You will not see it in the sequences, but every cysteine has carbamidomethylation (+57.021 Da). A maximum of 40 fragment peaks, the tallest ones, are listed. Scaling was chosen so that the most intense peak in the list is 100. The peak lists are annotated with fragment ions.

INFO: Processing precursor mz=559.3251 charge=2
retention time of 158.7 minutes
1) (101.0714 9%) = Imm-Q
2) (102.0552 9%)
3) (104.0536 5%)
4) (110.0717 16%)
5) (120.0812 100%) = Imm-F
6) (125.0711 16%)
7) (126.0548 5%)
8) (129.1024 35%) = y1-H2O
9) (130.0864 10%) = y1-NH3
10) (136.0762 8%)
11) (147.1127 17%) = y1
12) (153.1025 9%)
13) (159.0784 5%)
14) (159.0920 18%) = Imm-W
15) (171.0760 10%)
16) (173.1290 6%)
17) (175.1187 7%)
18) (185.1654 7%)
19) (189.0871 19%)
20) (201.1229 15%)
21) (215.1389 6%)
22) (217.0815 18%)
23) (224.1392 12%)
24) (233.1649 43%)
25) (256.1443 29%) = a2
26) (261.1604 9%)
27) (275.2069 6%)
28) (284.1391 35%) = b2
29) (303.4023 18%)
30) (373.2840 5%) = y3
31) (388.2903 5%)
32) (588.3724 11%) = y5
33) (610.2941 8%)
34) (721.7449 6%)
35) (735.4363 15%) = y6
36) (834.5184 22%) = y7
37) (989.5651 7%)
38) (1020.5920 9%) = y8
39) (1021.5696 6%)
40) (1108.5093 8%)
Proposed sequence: PWVFSQLIK
Match confidence: firm
Next best: none
Precursor mass error: +2.2 ppm; Bonds covered: 6 of 8; Protein match: Synapsin-3 (SYN3, O14994); Residues: 205-213; Protein's organism: Homo sapiens; Observed mass: 1116.636 Da; Order not fixed by the main ion series: S5-Q6

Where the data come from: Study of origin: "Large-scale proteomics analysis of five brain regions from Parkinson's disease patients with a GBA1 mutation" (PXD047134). The sample is from Homo sapiens. The proteins had been digested by trypsin. How were the spectra acquired? On Q Exactive HF, using HCD.